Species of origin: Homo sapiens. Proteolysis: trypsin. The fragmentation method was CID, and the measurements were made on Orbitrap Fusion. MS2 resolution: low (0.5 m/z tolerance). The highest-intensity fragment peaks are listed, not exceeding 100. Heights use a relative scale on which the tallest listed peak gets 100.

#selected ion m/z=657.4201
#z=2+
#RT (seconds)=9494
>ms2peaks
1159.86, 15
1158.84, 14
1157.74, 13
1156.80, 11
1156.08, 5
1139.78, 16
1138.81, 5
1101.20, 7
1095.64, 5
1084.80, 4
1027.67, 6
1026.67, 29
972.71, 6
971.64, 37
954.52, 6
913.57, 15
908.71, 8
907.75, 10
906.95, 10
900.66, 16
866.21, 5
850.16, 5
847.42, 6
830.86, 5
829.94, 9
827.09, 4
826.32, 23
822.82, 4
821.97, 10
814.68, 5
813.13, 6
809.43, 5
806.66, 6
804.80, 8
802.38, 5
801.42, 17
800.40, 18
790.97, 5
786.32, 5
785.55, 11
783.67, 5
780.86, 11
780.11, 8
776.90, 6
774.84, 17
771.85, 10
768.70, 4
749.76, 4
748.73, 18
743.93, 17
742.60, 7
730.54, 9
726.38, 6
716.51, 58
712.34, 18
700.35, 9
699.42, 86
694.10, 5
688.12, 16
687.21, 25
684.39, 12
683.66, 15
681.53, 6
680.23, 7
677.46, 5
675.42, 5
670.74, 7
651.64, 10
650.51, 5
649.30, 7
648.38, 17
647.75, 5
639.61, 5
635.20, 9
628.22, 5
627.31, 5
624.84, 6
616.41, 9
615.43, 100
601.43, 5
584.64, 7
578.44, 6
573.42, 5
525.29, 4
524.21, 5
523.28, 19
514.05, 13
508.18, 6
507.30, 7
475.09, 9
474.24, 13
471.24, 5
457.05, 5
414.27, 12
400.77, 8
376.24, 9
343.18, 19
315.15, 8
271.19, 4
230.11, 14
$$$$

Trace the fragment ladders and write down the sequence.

Precursor m/z = 657.4201, charge = 2+, neutral mass = 1312.826 Da.

y series, read from the C-terminus, beginning at water plus a proton (19.018):
y(n) 615.43: +596.41 = a stretch that the mass alone does not identify
y(n) 730.54: +115.11 = D
y(n) 900.66: +170.12 = a gap that could be A + V, or G + L/I
y(n) 971.64: +70.98 = A
End of the y ladder to MH+: 342.19 = L/I with the terminal +229.16

b ions in order from the N-terminus, measured from a proton (1.007):
b1 343.18: +342.17 = L/I with the terminal +229.16
b2 414.27: +71.09 = A
b3 471.24: +56.97 = G
b5 699.42: +228.18 = a gap that could be D + L/I, or E + V, or M + P, or N + N
b6 800.40: +100.98 = T
b7 913.57: +113.17 = L/I
b8 1026.67: +113.10 = L/I
b9 1139.78: +113.11 = L/I
Taking water and the last b ion from MH+ leaves 156.04 = R

Across the two ladders, b 471.24 to the complement of y 730.54: 113.06 = L/I

The matched peptide reads (+229.16)-LAGIDTLLIR and has a calculated mass of 1312.828 Da. The masses do not tell L from I, so that choice is not read from the ladders.

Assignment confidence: confident, 99%
Identified fragments: y5 615.43; y6 730.54; y8 900.66; y9 971.64; b1 343.18; b2 414.27; b3 471.24; b5 699.42; b6 800.40; b7 913.57; b8 1026.67; b9 1139.78; y2-NH3 271.19; parent-H2O²⁺ 648.38; y5+i 616.41; b5+i 700.35; y9+i 972.71; b8+i 1027.67